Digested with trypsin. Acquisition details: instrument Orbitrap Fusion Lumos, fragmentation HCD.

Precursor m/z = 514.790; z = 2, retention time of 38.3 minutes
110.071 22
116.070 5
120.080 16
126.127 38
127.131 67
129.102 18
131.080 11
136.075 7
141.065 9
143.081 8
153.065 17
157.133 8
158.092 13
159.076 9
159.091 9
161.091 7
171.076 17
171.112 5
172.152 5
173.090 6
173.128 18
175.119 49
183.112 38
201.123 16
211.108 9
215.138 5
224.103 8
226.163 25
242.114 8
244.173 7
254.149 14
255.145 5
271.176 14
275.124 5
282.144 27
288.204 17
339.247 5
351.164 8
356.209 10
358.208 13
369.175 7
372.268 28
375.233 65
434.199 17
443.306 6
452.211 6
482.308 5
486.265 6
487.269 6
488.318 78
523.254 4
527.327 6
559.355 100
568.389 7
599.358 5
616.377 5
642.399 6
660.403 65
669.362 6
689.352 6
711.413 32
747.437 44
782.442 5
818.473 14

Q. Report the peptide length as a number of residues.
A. It contains 10 residues.

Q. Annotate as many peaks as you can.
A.
| m/z | ion |
|---|---|
| 131.080 | int. AS-CO |
| 141.065 | int. AS-H2O |
| 158.092 | y1-NH3 |
| 159.076 | int. AS |
| 171.112 | int. VA |
| 173.090 | int. TA |
| 173.128 | int. LS-CO |
| 175.119 | y1 |
| 183.112 | a2 |
| 201.123 | int. LS |
| 211.108 | b2 |
| 254.149 | a3 |
| 271.176 | y2-NH3 |
| 282.144 | b3 |
| 288.204 | y2 |
| 351.164 | b4-H2O |
| 358.208 | y3-NH3 |
| 369.175 | b4 |
| 375.233 | y3 |
| 452.211 | b5-H2O |
| 488.318 | y4 |
| 523.254 | b6-H2O |
| 559.355 | y5 |
| 660.403 | y6 |
| 747.437 | y7 |
| 818.473 | y8 |

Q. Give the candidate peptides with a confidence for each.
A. [Gln->pyro-Glu]-QVASTALSLR (firm)

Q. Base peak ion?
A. m/z 559.355 corresponds to y5, i.e. the last 5 residues (ALSLR), charge 1+.